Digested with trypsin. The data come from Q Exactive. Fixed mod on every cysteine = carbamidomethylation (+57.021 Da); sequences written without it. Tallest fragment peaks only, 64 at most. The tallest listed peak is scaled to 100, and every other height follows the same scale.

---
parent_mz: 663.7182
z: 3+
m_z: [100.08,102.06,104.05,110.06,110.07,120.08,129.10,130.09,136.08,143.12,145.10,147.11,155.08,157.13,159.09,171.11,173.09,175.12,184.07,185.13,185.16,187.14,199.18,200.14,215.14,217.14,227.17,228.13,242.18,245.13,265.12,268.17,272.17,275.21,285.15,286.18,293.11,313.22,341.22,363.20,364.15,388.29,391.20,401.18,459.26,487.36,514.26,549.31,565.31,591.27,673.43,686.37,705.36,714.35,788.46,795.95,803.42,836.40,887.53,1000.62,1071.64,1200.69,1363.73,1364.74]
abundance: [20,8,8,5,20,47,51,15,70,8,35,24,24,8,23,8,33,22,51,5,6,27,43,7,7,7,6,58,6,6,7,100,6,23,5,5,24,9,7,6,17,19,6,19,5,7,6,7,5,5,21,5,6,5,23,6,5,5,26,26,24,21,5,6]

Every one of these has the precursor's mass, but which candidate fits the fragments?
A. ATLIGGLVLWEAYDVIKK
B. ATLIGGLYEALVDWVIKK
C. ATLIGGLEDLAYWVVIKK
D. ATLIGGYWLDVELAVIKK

(B)

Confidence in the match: 99%
Peak labels: [(102.06, "imm. E"), (129.10, "y_1-H2O"), (130.09, "y_1-NH3"), (136.08, "imm. Y"), (143.12, "internal IG-CO"), (145.10, "a_2"), (147.11, "y_1"), (155.08, "b_2-H2O"), (157.13, "internal AL-CO"), (159.09, "imm. W"), (171.11, "internal IG"), (173.09, "b_2"), (185.13, "internal AL"), (187.14, "internal TL-CO"), (199.18, "internal LI-CO"), (215.14, "internal TL"), (227.17, "internal LI"), (228.13, "internal IGG"), (242.18, "internal IK"), (265.12, "internal YE-CO"), (268.17, "b_3-H2O"), (275.21, "y_2"), (286.18, "b_3"), (293.11, "internal YE"), (341.22, "internal LIGG"), (364.15, "internal YEA"), (388.29, "y_3"), (391.20, "internal GGLY"), (401.18, "internal VDW"), (487.36, "y_4"), (514.26, "internal LVDW"), (673.43, "y_5"), (788.46, "y_6"), (795.95, "y_14²⁺"), (887.53, "y_7"), (1000.62, "y_8"), (1071.64, "y_9"), (1200.69, "y_10")]